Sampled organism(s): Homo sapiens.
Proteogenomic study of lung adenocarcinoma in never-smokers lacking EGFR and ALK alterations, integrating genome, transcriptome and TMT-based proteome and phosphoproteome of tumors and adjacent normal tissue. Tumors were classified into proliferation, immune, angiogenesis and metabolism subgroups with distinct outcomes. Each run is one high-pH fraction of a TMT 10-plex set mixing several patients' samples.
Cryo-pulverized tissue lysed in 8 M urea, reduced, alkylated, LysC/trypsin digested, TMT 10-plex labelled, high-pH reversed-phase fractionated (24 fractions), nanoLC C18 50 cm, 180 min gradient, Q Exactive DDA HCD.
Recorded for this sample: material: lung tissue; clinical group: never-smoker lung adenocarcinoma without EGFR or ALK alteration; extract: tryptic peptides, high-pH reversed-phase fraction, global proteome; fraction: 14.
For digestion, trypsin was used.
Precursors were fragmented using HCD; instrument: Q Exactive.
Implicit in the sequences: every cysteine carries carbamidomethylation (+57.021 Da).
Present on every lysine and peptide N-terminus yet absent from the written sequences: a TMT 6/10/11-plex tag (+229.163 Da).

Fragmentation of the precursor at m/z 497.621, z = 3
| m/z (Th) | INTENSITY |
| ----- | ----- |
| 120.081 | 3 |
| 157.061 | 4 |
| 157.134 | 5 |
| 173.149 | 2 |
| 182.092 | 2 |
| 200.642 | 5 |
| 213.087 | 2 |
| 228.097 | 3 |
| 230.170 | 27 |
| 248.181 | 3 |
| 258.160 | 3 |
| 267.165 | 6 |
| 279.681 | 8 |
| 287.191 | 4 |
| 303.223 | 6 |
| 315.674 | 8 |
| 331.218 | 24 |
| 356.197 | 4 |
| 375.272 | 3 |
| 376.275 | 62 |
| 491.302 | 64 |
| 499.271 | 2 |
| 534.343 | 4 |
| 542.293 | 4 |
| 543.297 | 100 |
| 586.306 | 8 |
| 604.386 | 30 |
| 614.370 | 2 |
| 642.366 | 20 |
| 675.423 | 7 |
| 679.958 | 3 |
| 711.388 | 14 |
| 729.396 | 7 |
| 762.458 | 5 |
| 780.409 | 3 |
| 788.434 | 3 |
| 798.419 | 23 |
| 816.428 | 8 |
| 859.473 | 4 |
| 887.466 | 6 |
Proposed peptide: TPDVSSALDK (prob. 99%)
Elemental formula: C59[13C]8H113N13[15N]2O22
Backbone bonds with an ion: 8 of 9
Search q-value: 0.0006
Source protein: Apolipoprotein C-I (APOC1, P02654)
Ions assigned: 213.087 is PD internal, 230.170 is tag ion, 303.223 is a1, 331.218 is b1, 376.275 is y1, 491.302 is y2, 543.297 is b3, 604.386 is y3, 614.370 is a4, 642.366 is b4, 675.423 is y4, 711.388 is b5-18, 729.396 is b5, 762.458 is y5, 788.434 is a6, 798.419 is b6-18, 816.428 is b6, 859.473 is a7, 887.466 is b7